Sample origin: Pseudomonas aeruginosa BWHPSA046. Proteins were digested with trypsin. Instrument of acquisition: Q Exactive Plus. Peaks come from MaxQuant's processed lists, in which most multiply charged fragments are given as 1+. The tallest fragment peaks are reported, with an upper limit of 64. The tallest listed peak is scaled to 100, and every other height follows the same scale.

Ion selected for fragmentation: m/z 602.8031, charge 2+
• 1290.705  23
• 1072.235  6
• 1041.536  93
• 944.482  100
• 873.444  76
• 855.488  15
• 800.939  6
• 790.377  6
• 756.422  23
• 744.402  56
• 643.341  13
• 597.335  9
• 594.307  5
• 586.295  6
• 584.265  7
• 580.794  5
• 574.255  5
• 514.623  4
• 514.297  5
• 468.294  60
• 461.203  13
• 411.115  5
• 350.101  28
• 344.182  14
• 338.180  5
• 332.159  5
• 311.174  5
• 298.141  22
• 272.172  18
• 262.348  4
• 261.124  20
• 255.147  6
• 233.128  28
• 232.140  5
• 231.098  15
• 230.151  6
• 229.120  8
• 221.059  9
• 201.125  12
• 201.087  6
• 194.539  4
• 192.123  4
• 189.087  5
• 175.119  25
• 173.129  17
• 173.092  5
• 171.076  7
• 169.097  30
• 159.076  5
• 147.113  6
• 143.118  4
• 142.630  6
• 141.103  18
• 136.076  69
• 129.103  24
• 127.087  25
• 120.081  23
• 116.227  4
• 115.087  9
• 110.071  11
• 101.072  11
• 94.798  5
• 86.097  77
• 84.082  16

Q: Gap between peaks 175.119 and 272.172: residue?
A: The peaks are 97.053 apart, matching proline (P) with residue mass 97.053.

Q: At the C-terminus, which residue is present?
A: R = arginine.

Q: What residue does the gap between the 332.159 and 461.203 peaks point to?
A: That is a gap of 129.044, so it matches glutamate (E) (residue mass 129.043).

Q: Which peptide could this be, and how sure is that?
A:
* YPAEFEPVPR	almost certain

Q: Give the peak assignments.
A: y1 at 175.119 | y2 at 272.172 | y4 at 468.294 | y5 at 597.335 | y6 at 744.402 | y7 at 873.444 | y8 at 944.482 | y9 at 1041.536 | b2 at 261.124 | b3 at 332.159 | b4 at 461.203 | y2-NH3 at 255.147 | a2 at 233.128 | internal-PA-CO at 141.103 | internal-PA at 169.097 | internal-AE-CO at 173.092 | internal-AE at 201.087 | internal-PAE at 298.141 | internal-PAEFE at 574.255 | immonium F at 120.081 | immonium Y at 136.076

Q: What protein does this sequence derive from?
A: AMP-binding protein (acsA, A0A0C7CYG0), residues 177 to 186; number of other genes with the same peptide: 7.

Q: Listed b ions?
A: b2, b3 and b4.

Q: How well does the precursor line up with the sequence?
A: Compared with the calculated m/z (602.8035), the error amounts to -0.6 ppm.

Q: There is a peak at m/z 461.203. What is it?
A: m/z 461.203: b4, the first 4 residues (YPAE), charge 1+.